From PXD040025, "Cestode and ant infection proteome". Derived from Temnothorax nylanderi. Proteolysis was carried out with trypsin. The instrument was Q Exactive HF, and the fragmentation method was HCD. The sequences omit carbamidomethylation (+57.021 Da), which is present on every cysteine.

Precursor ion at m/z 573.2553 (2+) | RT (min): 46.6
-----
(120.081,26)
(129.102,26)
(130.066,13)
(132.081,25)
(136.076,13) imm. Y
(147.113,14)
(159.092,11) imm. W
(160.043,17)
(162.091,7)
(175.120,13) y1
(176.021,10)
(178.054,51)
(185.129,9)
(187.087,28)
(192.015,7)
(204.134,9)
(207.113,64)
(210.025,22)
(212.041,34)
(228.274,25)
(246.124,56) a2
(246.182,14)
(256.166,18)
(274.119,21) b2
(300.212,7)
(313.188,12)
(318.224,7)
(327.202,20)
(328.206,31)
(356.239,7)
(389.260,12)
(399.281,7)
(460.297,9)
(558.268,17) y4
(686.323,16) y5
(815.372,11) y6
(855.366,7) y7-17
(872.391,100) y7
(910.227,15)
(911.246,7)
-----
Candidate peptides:
- SWGEQGYYR [99%]
PTMs: none
Intensity explained: 32%
Precursor neutral mass: 1144.496 Da
Stretches of unproven order: S1-W2, G6-Y8